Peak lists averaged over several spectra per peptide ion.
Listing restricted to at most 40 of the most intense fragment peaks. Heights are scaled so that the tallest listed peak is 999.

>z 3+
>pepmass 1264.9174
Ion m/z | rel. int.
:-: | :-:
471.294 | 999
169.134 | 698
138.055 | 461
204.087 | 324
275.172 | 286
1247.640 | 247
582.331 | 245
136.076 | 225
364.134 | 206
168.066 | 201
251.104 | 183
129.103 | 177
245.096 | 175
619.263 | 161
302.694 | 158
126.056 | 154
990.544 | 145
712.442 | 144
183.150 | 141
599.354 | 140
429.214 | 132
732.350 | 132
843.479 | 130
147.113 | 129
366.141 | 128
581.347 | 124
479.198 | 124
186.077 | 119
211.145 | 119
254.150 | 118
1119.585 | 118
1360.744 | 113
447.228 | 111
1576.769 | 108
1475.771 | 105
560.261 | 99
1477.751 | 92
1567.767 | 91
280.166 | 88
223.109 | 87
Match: YSMPVPM(+15.99)M(+15.99)NIIN(+0.98)GGEHADNNVDIQEFMIQPVGAK - 55% or YSMPVPM(+15.99)M(+15.99)NIINGGEHADN(+0.98)NVDIQEFMIQPVGAK - 10% or YSMPVPM(+15.99)M(+15.99)N(+0.98)IINGGEHADNNVDIQEFMIQPVGAK - 10% or YSMPVPM(+15.99)M(+15.99)NIINGGEHADNN(+0.98)VDIQEFMIQPVGAK - 10%
Peak annotations (top candidate): 129.103: y1-H2O; 136.076: immonium Y; 147.113: y1; 223.109: a2; 245.096: int. PM(+15.99); 251.104: b2; 254.150: int. PVG; 275.172: y3; 364.134: b3-H2O; 471.294: y5; 479.198: b4; 560.261: b5-H2O; 582.331: y6-NH3; 599.354: y6; 619.263: int. PM(+15.99)M(+15.99)NI; 712.442: y7; 732.350: int. PM(+15.99)M(+15.99)NII; 843.479: y8; 990.544: y9; 1119.585: y10; 1247.640: y11; 1360.744: y12; 1475.771: y13

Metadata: Origin (species): Escherichia coli. Acquired with HCD fragmentation.